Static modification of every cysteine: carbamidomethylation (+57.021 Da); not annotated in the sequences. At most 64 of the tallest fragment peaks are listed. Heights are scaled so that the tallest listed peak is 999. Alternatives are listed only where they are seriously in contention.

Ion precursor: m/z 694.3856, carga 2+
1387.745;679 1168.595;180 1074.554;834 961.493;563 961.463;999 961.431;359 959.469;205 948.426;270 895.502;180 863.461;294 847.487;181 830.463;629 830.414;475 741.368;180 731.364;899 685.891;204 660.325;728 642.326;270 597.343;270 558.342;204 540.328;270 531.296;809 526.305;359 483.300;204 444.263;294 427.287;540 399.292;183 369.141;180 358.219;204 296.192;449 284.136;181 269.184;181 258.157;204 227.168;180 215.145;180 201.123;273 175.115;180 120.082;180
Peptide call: LSIIMVAEGAIDR [near certain, 99%]
Modified residues: none; Molecular formula: C60H106N16O19S; Calculated mass: 1386.7541 Da; Matched intensity: 54%; Backbone bonds with an ion: 8 of 12; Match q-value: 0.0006; From protein: 6-phosphofructokinase (D915_000011, A0A4E0RL35); Protein positions: 231-243; Taxon: Fasciola hepatica
Matched peaks: 175.115 y1, 201.123 b2, 296.192 b3-18, 399.292 a4, 427.287 b4, 531.296 y5, 540.328 b5-18, 558.342 b5, 642.326 y6-18, 660.325 y6, 731.364 y7, 961.463 y9, 1074.554 y10, 1387.745 parent

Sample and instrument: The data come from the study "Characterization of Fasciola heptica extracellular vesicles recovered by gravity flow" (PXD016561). Species: Fasciola hepatica. Extracellular vesicles from 5 h adult worm excretory-secretory culture, concentrated by gravity flow dialysis (1000 kDa) and 0.2 µm filtered; in-solution trypsin digestion, C18 stage tip, nanoLC-ESI-MS/MS on Orbitrap Fusion, Mascot/Scaffold search. Conditions of this sample: material: extracellular vesicles from excretory-secretory products; time: adult stage, 5 h culture; extract: gravity flow dialysis isolation. The protein sample was treated with trypsin for digestion.